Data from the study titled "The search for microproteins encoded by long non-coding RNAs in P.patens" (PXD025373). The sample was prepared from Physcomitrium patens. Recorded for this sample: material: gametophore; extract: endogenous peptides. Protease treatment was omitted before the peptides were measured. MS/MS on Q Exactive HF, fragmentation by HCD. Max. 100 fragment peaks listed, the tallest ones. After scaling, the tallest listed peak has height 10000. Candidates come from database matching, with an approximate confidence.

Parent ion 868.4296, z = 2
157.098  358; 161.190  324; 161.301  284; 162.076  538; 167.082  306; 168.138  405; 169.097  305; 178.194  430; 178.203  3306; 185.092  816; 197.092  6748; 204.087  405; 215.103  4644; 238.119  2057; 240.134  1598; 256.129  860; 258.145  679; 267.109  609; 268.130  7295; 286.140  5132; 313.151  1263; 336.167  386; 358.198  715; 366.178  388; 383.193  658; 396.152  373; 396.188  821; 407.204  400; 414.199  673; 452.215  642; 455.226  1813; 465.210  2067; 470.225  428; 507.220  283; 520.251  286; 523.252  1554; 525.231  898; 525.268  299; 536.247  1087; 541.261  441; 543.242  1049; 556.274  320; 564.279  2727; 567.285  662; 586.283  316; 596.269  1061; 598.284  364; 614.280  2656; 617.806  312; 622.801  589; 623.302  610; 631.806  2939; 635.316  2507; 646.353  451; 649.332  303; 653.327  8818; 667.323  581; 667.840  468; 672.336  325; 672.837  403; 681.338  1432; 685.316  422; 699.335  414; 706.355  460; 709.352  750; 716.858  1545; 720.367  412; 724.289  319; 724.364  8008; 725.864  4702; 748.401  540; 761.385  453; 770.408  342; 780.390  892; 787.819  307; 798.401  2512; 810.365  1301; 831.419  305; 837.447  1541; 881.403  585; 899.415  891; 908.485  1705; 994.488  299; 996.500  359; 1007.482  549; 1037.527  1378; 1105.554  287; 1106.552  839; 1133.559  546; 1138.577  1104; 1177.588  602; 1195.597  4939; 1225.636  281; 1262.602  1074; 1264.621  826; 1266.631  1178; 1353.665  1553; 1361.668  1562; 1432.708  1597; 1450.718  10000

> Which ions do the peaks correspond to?
internal PS-CO	157.10
internal PS-H2O	167.08
internal AP	169.10
internal PS	185.09
b2-H2O	197.09
b2	215.10
internal APS-H2O	238.12
internal APS	256.13
a3	258.15
internal HE	267.11
b3-H2O	268.13
b3	286.14
internal PSAG	313.15
internal PTH	336.17
internal HEV	366.18
b4	383.19
internal APTH	407.20
internal PSAGT	414.20
b5-H2O	452.22
y4	455.23
internal PTHE	465.21
b5	470.23
b6-H2O	523.25
b6	541.26
internal PSAGTE	543.24
y5	556.27
internal PTHEV	564.28
b7	598.28
y6-H2O	635.32
y6	653.33
b8	699.34
y7-H2O	706.36
y15-H2O^2	716.86
y7	724.36
y15^2	725.86
y16^2	761.39
b9-H2O	810.37
y8	837.45
b10-H2O	881.40
b10	899.42
y9	908.49
b11-H2O	994.49
y10	1037.53
y11	1138.58
y12-H2O	1177.59
y12	1195.60
y13	1266.63
y14	1353.67
y15-H2O	1432.71
y15	1450.72

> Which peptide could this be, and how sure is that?
(ac)-ATAPSAGTEAIAPTHEVA
Confidence in the match: very high